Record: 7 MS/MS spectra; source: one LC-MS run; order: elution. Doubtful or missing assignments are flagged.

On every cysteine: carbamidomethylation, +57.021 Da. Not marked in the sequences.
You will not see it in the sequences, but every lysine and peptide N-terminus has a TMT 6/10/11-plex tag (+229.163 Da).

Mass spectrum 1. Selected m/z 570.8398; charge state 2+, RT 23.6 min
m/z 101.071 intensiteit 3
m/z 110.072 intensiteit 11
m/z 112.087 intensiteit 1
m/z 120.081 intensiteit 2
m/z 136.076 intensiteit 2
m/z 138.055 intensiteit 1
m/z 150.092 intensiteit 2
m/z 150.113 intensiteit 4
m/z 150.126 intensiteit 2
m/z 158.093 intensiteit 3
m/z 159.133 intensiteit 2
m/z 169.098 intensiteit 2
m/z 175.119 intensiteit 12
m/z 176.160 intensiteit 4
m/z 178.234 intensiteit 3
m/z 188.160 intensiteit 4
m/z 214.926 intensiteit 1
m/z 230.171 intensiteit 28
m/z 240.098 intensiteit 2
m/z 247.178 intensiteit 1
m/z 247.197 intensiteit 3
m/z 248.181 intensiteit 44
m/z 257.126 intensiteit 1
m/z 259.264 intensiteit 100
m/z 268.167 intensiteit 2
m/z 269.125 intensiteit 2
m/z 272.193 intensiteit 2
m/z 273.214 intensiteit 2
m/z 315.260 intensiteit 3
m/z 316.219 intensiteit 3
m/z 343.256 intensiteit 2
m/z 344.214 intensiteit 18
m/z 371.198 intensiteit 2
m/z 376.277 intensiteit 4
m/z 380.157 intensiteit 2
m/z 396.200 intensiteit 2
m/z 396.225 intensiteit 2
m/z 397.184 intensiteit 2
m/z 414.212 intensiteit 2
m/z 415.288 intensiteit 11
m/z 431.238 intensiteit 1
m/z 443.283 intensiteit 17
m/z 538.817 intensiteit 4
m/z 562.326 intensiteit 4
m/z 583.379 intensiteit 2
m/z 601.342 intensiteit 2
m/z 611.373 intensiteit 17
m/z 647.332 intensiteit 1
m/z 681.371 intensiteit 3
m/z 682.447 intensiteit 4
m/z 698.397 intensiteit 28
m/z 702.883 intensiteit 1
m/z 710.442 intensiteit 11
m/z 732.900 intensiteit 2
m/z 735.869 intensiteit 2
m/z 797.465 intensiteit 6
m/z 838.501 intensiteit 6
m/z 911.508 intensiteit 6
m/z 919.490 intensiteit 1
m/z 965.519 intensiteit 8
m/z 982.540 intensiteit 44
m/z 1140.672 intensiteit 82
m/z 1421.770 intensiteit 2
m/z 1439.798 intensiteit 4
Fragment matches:
y1 +R 175.12
y3 +QQ 431.24
y5 +AV 601.34
y6 +P 698.40
y7 +V 797.47
b1 +N 344.21
b2 +V 443.28
b4 +PA 611.37
b5 +V 710.44
b6 +Q 838.50
y1-NH3 158.09
y3-NH3 414.21
y6-NH3 681.37
a1 316.22
a2 415.29
a4 583.38
a5 682.45
prec-NH3++ 562.33
prec 1140.67
internal-VPA 268.17
internal-PAVQ 396.23
imm Q 101.07
imm R-NH3 112.09
cleaved tag 230.17
Proposed sequence: NVPAVQQR, 99%
Modified residues: only the fixed ones | Elemental formula: C46[13C]4H86N15[15N]O14 | Cleavages seen: 7 of 7

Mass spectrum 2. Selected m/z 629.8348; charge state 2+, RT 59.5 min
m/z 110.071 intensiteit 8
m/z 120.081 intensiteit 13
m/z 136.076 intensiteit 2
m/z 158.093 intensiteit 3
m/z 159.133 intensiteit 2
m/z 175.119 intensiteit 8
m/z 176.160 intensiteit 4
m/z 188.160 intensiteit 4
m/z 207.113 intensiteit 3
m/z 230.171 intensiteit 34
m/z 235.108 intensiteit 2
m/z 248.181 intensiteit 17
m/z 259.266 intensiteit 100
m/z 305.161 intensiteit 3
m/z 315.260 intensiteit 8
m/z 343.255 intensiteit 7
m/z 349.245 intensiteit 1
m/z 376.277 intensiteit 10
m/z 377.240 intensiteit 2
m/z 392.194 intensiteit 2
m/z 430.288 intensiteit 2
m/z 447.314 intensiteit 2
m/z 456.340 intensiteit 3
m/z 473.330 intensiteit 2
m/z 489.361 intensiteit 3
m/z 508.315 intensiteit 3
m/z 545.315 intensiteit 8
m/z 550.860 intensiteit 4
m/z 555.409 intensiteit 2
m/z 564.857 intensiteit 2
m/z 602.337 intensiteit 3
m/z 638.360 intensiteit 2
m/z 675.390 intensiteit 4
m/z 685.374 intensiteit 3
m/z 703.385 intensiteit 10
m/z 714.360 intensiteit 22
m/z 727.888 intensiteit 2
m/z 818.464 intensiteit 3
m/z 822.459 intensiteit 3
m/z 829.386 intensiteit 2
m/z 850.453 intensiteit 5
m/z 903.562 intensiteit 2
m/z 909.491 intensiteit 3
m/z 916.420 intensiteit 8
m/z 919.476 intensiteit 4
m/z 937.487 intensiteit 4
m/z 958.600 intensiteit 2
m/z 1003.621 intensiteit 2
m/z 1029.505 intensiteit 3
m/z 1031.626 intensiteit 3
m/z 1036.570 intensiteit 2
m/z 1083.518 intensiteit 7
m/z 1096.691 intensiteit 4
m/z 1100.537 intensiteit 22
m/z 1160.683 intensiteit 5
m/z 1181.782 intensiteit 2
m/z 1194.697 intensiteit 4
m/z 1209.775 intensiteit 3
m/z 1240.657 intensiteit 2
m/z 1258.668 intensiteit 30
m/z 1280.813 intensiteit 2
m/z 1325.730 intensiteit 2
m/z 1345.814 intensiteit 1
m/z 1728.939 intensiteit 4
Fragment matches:
y1 +R 175.12
y6 714.36
y7 +D 829.39
y8 +S 916.42
b1 +I 343.26
b2 +S 430.29
b3 +D 545.32
b4 +G 602.34
b5 +T 703.39
b6 +F 850.45
b7 +S 937.49
y1-NH3 158.09
y2-NH3 305.16
y3-NH3 392.19
b5-H2O 685.37
b7-H2O 919.48
a1 315.26
a5 675.39
a6 822.46
a7 909.49
prec 1258.67
imm F 120.08
cleaved tag 230.17
Proposed sequence: ISDGTFSFR, 99%
Modified residues: only the fixed ones | Elemental formula: C54[13C]4H88N13[15N]O17 | Cleavages seen: 8 of 8

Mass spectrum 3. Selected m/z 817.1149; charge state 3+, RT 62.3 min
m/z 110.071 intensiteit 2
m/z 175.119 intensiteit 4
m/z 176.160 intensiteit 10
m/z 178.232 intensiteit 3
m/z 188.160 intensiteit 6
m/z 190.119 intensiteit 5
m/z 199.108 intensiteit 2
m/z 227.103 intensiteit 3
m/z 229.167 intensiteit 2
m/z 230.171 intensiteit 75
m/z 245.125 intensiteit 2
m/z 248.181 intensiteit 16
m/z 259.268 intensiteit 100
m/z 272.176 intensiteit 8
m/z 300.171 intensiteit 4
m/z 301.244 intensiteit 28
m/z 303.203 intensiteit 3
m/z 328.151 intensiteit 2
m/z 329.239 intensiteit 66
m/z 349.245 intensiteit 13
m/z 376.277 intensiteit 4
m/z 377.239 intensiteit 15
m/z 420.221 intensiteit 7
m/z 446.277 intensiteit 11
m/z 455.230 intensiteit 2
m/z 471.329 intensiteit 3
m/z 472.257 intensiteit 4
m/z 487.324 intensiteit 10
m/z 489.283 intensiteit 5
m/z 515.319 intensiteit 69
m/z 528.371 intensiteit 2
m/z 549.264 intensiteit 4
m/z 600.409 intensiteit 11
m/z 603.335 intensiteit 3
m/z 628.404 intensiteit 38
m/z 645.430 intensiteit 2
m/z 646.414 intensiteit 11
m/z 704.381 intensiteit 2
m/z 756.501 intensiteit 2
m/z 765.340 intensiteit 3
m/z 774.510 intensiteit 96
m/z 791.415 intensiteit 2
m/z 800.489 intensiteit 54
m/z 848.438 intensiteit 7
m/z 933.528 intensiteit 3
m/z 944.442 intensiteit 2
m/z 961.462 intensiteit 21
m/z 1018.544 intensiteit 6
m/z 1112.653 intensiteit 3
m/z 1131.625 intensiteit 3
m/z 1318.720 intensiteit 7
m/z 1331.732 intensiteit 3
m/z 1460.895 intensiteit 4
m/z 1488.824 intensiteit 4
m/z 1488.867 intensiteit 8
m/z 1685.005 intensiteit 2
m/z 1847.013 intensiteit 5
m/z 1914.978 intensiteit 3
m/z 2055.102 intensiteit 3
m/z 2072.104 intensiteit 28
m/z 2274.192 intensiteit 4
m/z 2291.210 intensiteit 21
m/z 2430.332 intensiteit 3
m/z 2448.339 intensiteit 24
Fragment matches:
y1 +R 175.12
y4 +GTS 420.22
y5 +E 549.26
y7 +SE 765.34
y9 +PV 961.46
y10 +K 1318.72
y12 +GI 1488.82
y16 1847.01
b1 +F 377.24
b3 +PE 603.34
b4 +T 704.38
b5 +S 791.42
b6 +G 848.44
b8 +IG 1018.54
b9 +I 1131.63
b12 +KPV 1685.01
y2-NH3 245.13
y9-NH3 944.44
y18-H2O 2055.10
a1 349.25
cleaved tag 230.17
Proposed sequence: FPETSGIGIKPVSEEGTSR, 90%
Modified residues: only the fixed ones | Elemental formula: C102[13C]8H179N25[15N]2O35 | Cleavages seen: 13 of 18

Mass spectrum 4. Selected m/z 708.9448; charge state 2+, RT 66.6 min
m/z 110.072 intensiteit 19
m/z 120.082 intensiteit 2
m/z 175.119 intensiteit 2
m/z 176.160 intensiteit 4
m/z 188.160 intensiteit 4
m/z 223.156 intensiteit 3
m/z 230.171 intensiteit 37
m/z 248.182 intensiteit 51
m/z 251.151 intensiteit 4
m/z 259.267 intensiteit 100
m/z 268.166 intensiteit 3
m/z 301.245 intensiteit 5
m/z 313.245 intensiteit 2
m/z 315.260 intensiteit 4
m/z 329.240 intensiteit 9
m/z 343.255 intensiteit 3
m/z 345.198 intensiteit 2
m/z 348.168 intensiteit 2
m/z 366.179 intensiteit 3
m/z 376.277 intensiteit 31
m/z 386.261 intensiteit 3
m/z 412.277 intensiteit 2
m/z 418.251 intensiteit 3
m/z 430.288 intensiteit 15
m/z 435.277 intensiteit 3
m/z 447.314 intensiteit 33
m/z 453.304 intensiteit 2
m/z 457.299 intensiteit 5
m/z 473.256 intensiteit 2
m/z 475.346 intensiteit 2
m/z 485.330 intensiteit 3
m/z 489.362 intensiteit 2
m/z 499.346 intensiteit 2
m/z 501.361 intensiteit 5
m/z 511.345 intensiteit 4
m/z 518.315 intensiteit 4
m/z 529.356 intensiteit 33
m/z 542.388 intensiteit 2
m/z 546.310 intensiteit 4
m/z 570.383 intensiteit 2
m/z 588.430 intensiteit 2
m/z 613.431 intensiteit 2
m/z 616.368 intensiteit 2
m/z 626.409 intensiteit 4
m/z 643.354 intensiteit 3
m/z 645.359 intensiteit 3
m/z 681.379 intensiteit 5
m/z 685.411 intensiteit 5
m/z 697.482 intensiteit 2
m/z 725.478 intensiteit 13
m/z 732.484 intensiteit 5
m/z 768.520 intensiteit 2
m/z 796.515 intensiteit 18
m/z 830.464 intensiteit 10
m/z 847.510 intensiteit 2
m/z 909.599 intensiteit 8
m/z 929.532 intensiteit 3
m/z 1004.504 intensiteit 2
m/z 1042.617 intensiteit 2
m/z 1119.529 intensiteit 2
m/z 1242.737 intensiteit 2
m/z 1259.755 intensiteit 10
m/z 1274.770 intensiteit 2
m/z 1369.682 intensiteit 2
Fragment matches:
y1 +K 376.28
y2 +V 475.35
y3 +L 588.43
y5 +GS 732.48
y6 +D 847.51
b1 +L 343.26
b2 +N 457.30
b3 +L 570.38
b4 +D 685.41
a1 315.26
a3 542.39
cleaved tag 230.17
Proposed sequence: LNLDGSLVK, 90%
Modified residues: only the fixed ones | Elemental formula: C58[13C]8H115N13[15N]2O18 | Cleavages seen: 7 of 8

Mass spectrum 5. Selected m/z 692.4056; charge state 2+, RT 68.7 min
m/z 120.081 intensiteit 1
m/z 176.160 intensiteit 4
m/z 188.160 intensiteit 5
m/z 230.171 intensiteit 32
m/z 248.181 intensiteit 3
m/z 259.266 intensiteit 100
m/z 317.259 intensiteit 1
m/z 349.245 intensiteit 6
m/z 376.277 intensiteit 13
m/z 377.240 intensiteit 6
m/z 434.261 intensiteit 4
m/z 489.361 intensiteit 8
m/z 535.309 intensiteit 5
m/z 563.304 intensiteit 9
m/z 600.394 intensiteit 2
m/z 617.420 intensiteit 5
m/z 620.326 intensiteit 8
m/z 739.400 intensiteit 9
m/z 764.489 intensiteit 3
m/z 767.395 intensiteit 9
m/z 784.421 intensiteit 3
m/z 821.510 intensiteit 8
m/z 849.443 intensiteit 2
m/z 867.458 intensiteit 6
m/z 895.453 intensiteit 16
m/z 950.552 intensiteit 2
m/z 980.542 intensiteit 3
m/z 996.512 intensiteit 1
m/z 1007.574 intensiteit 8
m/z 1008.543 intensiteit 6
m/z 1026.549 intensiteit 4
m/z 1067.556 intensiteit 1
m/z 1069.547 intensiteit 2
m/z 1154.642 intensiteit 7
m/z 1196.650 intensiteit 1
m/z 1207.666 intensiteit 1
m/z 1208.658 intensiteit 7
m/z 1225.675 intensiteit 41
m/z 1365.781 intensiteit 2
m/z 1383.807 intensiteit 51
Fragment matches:
y1 +K 376.28
y2 +L 489.36
y3 +Q 617.42
y4 +F 764.49
y5 +G 821.51
y6 +E 950.55
y7 +G 1007.57
b1 +F 377.24
b2 +G 434.26
b3 +E 563.30
b4 +G 620.33
b5 +F 767.40
b6 +Q 895.45
b7 +L 1008.54
y3-NH3 600.39
a1 349.25
a3 535.31
a5 739.40
a6 867.46
a7 980.54
prec 1383.81
imm F 120.08
cleaved tag 230.17
Proposed sequence: FGEGFQLK, 99%
Modified residues: only the fixed ones | Elemental formula: C60[13C]8H104N12[15N]2O16 | Cleavages seen: 7 of 7

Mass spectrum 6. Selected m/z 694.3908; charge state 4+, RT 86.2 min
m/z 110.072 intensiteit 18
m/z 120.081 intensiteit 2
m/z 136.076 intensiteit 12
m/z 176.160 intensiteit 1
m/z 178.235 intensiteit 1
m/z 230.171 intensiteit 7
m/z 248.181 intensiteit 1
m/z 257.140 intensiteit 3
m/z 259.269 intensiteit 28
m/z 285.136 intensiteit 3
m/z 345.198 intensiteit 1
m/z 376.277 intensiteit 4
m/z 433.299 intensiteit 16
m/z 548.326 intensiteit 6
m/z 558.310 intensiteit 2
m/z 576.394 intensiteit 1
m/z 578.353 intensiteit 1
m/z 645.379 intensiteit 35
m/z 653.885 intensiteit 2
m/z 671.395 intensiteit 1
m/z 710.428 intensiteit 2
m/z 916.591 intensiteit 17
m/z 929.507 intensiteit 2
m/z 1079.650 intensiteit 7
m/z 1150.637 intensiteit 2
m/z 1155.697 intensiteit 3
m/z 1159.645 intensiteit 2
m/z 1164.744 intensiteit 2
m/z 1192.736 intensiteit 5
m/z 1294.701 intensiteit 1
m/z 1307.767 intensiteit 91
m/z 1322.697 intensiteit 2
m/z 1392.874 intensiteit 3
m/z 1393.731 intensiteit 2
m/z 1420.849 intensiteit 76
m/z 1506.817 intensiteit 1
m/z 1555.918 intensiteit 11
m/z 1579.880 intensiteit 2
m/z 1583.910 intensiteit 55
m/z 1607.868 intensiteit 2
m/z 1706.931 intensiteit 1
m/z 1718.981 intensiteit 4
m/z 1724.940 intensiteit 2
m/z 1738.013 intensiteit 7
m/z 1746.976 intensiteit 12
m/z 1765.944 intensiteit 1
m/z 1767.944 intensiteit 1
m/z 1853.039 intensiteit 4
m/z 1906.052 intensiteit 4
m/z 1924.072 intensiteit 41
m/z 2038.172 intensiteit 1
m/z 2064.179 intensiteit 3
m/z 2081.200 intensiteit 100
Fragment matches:
y1 +K 376.28
y2 +G 433.30
y3 +D 548.33
y4 +P 645.38
y6 +HF 929.51
b4 916.59
b5 +Y 1079.65
b6 +I 1192.74
b7 +D 1307.77
b8 +L 1420.85
b9 +Y 1583.91
b10 +Y 1746.98
a6 1164.74
a9 1555.92
a10 1718.98
internal-HF-CO 257.14
internal-HF 285.14
imm H 110.07
imm F 120.08
imm Y 136.08
cleaved tag 230.17
Proposed sequence: LKTDYIDLYYVHFPDGK, 99%
Modified residues: only the fixed ones | Elemental formula: C124[13C]12H203N24[15N]3O34 | Cleavages seen: 12 of 16

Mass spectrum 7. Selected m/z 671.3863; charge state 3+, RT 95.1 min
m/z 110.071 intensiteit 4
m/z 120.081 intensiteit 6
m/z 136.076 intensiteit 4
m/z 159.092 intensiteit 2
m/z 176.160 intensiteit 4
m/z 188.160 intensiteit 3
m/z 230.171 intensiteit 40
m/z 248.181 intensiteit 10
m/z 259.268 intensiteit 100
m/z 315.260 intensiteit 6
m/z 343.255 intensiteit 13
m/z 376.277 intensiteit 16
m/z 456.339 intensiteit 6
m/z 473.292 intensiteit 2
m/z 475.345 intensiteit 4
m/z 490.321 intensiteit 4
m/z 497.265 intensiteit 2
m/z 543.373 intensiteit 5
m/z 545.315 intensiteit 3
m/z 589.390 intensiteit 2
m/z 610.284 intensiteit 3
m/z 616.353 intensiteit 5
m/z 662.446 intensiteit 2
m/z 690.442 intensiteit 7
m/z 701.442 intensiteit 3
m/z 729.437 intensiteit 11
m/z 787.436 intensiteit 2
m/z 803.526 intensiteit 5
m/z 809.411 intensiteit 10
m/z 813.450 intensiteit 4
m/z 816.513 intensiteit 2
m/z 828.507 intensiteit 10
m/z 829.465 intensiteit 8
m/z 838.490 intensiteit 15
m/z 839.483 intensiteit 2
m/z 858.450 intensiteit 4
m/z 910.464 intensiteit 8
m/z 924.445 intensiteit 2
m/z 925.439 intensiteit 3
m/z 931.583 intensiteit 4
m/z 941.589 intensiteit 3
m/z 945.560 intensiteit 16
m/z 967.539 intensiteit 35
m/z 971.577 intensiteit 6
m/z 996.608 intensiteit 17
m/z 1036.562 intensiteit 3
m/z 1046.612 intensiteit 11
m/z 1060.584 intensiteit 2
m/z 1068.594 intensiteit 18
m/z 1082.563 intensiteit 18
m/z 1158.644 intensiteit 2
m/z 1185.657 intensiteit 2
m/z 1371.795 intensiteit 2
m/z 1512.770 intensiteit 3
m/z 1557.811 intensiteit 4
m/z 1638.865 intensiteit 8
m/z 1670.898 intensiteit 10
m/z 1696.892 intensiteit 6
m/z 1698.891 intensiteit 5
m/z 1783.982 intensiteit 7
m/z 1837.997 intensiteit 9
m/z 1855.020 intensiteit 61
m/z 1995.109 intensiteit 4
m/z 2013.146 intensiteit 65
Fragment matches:
y8 858.45
b3 +DTV 545.32
b6 +VQG 829.47
b16 1838.00
imm F 120.08
cleaved tag 230.17
Proposed sequence: DTVVQGIVLGEVFGPPR, 55%

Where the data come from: Material from Bacillus subtilis PY79 was analysed. Sample conditions: strain: PY79; material: mature spores; extract: high pH reversed-phase peptide fraction; fraction: 6. The protease used was trypsin. Spectra from Orbitrap Fusion.